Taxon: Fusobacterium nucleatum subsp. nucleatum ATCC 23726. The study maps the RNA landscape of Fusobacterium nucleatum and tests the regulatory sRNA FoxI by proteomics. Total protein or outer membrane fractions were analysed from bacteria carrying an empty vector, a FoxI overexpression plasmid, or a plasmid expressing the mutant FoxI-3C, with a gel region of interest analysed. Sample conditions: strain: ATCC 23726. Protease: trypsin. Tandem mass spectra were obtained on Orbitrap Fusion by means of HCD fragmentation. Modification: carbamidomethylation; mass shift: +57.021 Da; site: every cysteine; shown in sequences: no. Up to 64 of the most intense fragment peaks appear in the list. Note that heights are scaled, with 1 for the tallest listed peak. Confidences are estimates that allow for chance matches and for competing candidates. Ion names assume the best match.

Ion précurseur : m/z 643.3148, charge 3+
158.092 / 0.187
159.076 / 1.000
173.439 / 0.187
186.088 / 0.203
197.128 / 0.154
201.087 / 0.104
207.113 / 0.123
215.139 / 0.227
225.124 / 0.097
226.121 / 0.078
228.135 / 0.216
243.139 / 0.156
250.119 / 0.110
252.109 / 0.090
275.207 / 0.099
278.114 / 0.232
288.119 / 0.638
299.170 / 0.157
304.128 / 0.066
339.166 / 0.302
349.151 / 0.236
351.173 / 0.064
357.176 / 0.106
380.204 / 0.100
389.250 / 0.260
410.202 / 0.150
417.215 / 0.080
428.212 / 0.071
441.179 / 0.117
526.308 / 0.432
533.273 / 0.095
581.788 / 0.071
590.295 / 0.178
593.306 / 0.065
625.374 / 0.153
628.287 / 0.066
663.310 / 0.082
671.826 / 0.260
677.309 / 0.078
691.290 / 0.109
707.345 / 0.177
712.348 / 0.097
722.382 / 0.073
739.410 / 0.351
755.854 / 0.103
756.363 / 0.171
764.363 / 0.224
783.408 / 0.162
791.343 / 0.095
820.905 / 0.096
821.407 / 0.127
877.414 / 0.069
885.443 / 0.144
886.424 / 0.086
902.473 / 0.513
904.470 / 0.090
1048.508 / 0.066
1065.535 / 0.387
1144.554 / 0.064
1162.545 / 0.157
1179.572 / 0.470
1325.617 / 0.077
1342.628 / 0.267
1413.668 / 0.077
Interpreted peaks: y2 (275.207) | y3 (389.250) | y4 (526.308) | y5 (625.374) | y6 (739.410) | y7 (902.473) | y8 (1065.535) | y8 2+ (533.273) | y9 (1179.572) | y9 2+ (590.295) | y10 (1342.628) | y10 2+ (671.826) | y11 (1413.668) | y11 2+ (707.345) | y12 2+ (764.363) | y13 2+ (820.905) | y14 2+ (885.443) | b2 (159.076) | b3 (288.119) | y6-NH3 (722.382) | y8-NH3 (1048.508) | y9-NH3 (1162.545) | y9-NH3 2+ (581.788) | y10-NH3 (1325.617) | y10-NH3 2+ (663.310) | y12-NH3 2+ (755.854) | NA-CO internal (158.092) | NA internal (186.088) | AE internal (201.087) | LN internal (228.135) | YN-CO internal (250.119) | HN internal (252.109) | YN internal (278.114) | LNA internal (299.170) | ELN-H2O internal (339.166) | NAY internal (349.151) | NVH internal (351.173) | ELN internal (357.176) | HNK internal (380.204) | AELN internal (428.212) | y13 2+ 13C (821.407)
Peptide matches:
#1 SAELNAYNYYNVHNKK: almost certain, 99%
Formula: C86H126N24O27 | Theoretical neutral mass: 1926.9224 Da | Mass error: +0.1 ppm | Bond coverage: 13 of 15 | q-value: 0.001 | Protein match: Major outer membrane protein (HMPREF0397_1003, D5RCR8) | Protein's organism: Fusobacterium nucleatum | Observed mass: 1926.923 Da | Termini: one end was not made by the enzyme | Residues the ladder does not order: S1-A2